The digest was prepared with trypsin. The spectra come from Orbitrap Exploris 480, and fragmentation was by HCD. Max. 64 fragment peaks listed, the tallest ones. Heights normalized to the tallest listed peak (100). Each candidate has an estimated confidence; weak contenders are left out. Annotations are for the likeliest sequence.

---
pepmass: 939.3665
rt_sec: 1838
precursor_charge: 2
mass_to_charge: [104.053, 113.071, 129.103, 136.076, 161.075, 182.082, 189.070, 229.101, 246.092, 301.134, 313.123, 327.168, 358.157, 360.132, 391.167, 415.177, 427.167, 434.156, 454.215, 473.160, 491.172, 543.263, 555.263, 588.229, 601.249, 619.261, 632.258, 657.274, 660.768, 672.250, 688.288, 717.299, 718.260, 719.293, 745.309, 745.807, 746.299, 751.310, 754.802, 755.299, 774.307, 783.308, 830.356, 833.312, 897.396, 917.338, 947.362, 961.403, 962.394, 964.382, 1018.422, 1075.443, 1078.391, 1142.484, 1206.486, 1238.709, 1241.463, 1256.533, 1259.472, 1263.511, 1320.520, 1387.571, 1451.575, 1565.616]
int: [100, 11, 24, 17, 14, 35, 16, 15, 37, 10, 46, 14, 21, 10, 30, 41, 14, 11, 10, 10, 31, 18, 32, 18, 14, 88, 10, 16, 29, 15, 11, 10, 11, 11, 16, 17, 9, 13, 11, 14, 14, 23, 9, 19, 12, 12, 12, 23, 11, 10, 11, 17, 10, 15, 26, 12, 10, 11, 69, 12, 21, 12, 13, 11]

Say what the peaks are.
  104.053 Imm-M
  136.076 Imm-Y
  161.075 int(GM-CO)
  182.082 y1
  189.070 int(GM)
  229.101 int(PM)
  246.092 int(GGM)
  313.123 y2
  327.168 b3-CH4SO
  391.167 b3
  427.167 y4
  555.263 b5-CH4SO
  601.249 b5-H2O
  619.261 b5
  632.258 b13^2
  660.768 b14^2
  672.250 y7
  754.802 b16^2
  755.299 b16^2 M+1
  774.307 b17-H2O^2
  783.308 b17^2
  830.356 b8
  897.396 b9-CH4SO
  917.338 y10
  961.403 b9
  1018.422 b10
  1075.443 b11
  1142.484 b12-CH4SO
  1206.486 b12
  1256.533 b14-CH4SO
  1259.472 y14
  1263.511 b13
  1320.520 b14
  1387.571 b15-CH4SO
  1451.575 b15
  1565.616 b17

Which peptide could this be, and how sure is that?
KDM[+15.9949]PMPGGMGGMGGMGGMY
Match probability: 95%
Other possibilities: none

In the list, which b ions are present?
b3, b5, b8, b9, b10, b11, b12, b13, b14, b15, b16 and b17.